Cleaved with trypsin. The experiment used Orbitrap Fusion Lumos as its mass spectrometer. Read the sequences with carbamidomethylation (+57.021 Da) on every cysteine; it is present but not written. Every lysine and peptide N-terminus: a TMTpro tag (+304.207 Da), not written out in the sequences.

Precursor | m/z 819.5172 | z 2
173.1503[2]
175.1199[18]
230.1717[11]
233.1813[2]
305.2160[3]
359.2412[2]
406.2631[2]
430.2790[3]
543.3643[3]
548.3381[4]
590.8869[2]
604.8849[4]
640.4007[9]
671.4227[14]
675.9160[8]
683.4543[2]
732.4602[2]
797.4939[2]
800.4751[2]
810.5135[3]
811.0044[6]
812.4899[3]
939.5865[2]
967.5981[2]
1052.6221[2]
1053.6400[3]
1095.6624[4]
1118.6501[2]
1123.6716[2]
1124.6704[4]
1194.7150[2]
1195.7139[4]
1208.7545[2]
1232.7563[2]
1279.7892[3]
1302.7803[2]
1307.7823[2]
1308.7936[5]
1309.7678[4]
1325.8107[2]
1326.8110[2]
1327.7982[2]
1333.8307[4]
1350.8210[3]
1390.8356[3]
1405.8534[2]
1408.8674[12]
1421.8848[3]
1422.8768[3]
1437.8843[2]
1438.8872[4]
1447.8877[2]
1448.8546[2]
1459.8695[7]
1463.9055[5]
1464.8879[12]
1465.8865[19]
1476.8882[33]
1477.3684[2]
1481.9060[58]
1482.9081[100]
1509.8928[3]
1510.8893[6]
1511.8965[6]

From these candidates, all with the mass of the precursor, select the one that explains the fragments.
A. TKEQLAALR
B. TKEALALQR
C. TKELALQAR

A
Matched b and y ions per candidate: 19 for A, 8 for B and 8 for C.

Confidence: 99%
Matched peaks: 175.1199 -> y1+; 359.2412 -> y3+; 430.2790 -> y4+; 543.3643 -> y5+; 671.4227 -> y6+; 800.4751 -> y7+; 1232.7563 -> y8+; 406.2631 -> b1+; 967.5981 -> b3+; 1095.6624 -> b4+; 548.3381 -> b4++; 1208.7545 -> b5+; 604.8849 -> b5++; 1279.7892 -> b6+; 640.4007 -> b6++; 1350.8210 -> b7+; 675.9160 -> b7++; 1463.9055 -> b8+; 732.4602 -> b8++; 810.5135 -> precursor-H2O++; 811.0044 -> precursor-NH3++; 305.2160 -> tag ion